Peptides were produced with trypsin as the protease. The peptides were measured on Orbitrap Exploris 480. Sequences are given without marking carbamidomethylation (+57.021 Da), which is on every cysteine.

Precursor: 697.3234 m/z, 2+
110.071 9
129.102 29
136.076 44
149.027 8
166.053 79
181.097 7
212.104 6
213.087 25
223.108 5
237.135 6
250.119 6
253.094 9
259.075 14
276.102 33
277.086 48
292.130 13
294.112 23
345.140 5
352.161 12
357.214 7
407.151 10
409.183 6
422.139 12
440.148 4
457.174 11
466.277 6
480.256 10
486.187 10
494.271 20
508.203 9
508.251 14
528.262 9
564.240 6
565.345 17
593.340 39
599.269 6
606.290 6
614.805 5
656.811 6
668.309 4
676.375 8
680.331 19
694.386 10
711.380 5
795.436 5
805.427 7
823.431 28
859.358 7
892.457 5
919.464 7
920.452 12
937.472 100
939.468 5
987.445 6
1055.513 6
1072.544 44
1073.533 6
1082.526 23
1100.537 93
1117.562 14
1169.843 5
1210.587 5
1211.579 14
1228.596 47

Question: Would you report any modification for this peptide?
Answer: Yes: oxidation on M11.

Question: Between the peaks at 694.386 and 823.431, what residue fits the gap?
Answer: For a gap of 129.045, the match is glutamate (E), with residue mass 129.043.

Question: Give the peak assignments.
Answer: y1 +M[Oxidation] = 166.053 | y2 +Q = 294.112 | y3 +Y = 457.174 | b3 +IKD = 357.214 | b4 +H = 494.271 | b5 +V = 593.340 | b6 +T = 694.386 | b7 +E = 823.431 | b8 +N = 937.472 | b9 +Y = 1100.537 | b10 +Q = 1228.596 | b10^2 = 614.805 | y2-H2O = 276.102 | y2-NH3 = 277.086 | y3-NH3 = 440.148 | b6-H2O = 676.375 | b7-H2O = 805.427 | b8-H2O = 919.464 | b8-NH3 = 920.452 | b9-H2O = 1082.526 | b10-H2O = 1210.587 | b10-NH3 = 1211.579 | b10-NH3^2 = 606.290 | a4 = 466.277 | a5 = 565.345 | a7 = 795.436 | a9 = 1072.544 | int(HV) = 237.135 | int(DH) = 253.094 | int(YQ) = 292.130 | int(TEN) = 345.140 | int(DHV) = 352.161 | int(KDHV) = 480.256 | int(TENY) = 508.203 | immonium H = 110.071 | immonium Y = 136.076

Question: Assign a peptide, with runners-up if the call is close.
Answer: IKDHVTENYQM[Oxidation]
Probability correct: 0.99
Close rivals: nothing close